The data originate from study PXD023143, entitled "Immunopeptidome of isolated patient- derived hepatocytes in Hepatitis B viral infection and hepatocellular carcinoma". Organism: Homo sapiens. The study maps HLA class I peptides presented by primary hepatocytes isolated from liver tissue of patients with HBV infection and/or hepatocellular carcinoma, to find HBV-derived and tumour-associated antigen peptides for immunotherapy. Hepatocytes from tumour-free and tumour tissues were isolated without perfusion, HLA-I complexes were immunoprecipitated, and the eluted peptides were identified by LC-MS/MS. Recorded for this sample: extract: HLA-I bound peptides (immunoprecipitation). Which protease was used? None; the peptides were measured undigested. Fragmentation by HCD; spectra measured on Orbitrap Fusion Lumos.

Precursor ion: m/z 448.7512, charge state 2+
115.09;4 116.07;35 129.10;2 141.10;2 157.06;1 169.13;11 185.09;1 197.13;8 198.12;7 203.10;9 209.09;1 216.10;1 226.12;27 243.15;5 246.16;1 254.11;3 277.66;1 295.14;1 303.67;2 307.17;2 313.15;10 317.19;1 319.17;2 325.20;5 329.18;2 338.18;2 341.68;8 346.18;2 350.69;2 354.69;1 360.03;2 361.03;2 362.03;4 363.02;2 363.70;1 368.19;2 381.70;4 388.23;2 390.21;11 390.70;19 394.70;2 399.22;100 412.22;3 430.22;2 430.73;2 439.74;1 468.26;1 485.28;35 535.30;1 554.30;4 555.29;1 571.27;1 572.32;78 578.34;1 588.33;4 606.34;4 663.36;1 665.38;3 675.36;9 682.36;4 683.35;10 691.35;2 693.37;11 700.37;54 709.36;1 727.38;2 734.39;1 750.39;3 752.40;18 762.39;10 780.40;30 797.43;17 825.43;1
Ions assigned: 317.19 [y3 +RAA] | 388.23 [y4 +A] | 485.28 [y5 +P] | 243.15 [y5++] | 572.32 [y6 +S] | 700.37 [y7 +Q] | 350.69 [y7++] | 797.43 [y8 +P] | 399.22 [y8++] | 197.13 [b2 +VP] | 412.22 [b4 +QS] | 468.26 [y5-NH3] | 554.30 [y6-H2O] | 555.29 [y6-NH3] | 277.66 [y6-H2O++] | 682.36 [y7-H2O] | 683.35 [y7-NH3] | 341.68 [y7-H2O++] | 780.40 [y8-NH3] | 390.21 [y8-H2O++] | 390.70 [y8-NH3++] | 307.17 [b3-H2O] | 169.13 [a2] | 439.74 [p-H2O++] | 185.09 [SP internal] | 198.12 [PQ-CO internal] | 216.10 [QS internal] | 226.12 [PQ internal] | 295.14 [PQS-H2O internal] | 313.15 [PQS internal] | 325.20 [PAR internal]
Hits:
  VPQSPARAA	99%
PTMs: none
Molecular formula: C38H65N13O12
Monoisotopic mass: 895.4876 Da
Precursor error: +0.3 ppm
Cleavages seen: 6 of 8
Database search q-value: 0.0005
Protein: SNF-related serine/threonine-protein kinase (SNRK, Q9NRH2)
Taxon: Homo sapiens
Observed mass: 895.488 Da